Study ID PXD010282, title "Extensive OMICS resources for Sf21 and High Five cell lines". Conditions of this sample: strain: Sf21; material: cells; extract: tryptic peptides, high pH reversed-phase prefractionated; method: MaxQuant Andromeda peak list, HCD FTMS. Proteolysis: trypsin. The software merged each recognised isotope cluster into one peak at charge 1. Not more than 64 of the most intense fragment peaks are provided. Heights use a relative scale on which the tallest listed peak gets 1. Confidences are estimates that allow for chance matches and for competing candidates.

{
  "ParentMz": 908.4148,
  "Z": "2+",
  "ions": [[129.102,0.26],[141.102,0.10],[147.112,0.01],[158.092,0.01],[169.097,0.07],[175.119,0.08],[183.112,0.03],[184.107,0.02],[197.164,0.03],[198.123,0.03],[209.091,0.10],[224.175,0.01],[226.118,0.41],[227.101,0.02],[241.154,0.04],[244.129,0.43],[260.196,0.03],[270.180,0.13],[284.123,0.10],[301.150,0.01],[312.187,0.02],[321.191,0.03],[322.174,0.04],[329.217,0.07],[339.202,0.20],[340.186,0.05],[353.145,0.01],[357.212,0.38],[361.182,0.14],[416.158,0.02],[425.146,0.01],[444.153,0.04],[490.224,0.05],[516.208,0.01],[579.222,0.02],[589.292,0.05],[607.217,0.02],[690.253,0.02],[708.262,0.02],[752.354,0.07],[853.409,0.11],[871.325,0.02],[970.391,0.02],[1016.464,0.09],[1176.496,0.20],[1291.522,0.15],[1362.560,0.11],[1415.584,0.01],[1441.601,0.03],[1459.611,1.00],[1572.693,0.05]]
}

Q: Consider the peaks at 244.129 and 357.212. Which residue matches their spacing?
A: A gap of 113.083 fits leucine or isoleucine (L/I), residue mass 113.084.

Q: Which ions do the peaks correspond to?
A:
1459.61 y12+
244.13 b2+
226.12 b2-H2O+
357.21 b3+
1176.50 y9+
339.20 b3-H2O+
1291.52 y10+
361.18 y3+
853.41 y7+
1362.56 y11+
284.12 internal PAD
141.10 internal PA-CO
1016.46 y8+
175.12 y1+
329.22 a3+
752.35 y6+
169.10 internal PA
490.22 y4+
340.19 b3-NH3+
589.29 y5+
1572.69 y13+
444.15 internal PADC(+57.02)
1441.60 y12-H2O+
607.22 internal PADC(+57.02)Y
227.10 b2-NH3+
708.26 internal PADC(+57.02)YT
158.09 y1-NH3+
425.15 internal C(+57.02)YT

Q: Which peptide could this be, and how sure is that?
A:
- DKIPADC(+57.02)YTYVEGER, firm, 99%

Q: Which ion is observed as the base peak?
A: Ion y12+ is the peak at m/z 1459.611: the last 12 residues (PADCYTYVEGER), charge 1+.

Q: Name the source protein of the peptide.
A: Protein dj-1beta-like (LOC118280343, A0A9R0F3N4, Spodoptera frugiperda), residues 167 to 181.